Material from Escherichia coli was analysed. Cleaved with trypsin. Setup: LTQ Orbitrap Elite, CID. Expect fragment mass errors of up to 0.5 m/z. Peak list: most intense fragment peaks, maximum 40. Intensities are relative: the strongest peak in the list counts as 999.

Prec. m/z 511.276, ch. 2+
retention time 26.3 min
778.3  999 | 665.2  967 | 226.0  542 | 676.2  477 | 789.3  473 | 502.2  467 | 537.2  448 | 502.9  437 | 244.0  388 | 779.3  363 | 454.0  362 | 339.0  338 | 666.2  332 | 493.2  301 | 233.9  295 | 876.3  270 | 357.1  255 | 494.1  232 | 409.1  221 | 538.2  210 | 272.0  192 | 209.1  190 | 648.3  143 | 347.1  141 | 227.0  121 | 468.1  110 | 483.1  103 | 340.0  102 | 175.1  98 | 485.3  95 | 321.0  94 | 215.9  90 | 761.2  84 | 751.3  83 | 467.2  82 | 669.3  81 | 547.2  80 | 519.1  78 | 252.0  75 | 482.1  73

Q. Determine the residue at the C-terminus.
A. Arginine, R.

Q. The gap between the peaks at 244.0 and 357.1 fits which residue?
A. Gap of 113.1 observed, consistent with residue mass 113.1 for leucine or isoleucine (L/I).

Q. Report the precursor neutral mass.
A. Applying (m/z − 1.00728) × 2 yields 1020.537 Da.

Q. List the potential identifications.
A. DKLQQYAR
How sure: 99%
Runners-up: none

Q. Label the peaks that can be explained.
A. y(6) (778.3) | y(5) (665.2) | b(2)-H2O (226.0) | precursor-H2O 2+ (502.2) | y(4) (537.2) | b(2) (244.0) | y(6) isotope (779.3) | y(7) 2+ (454.0) | b(3)-H2O (339.0) | y(5) isotope (666.2) | b(3) (357.1) | y(3) (409.1) | y(4) isotope (538.2) | y(5)-NH3 (648.3) | b(4)-NH3 (468.1) | y(1) (175.1) | b(4) (485.3) | a(2) (215.9) | b(4)-H2O (467.2) | y(4)-H2O (519.1)

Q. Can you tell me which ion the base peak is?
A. m/z 778.3 is due to y(6), that is, the last 6 residues (LQQYAR), charge 1+.

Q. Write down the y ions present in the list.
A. y1, y3, y4, y5, y6 and y7.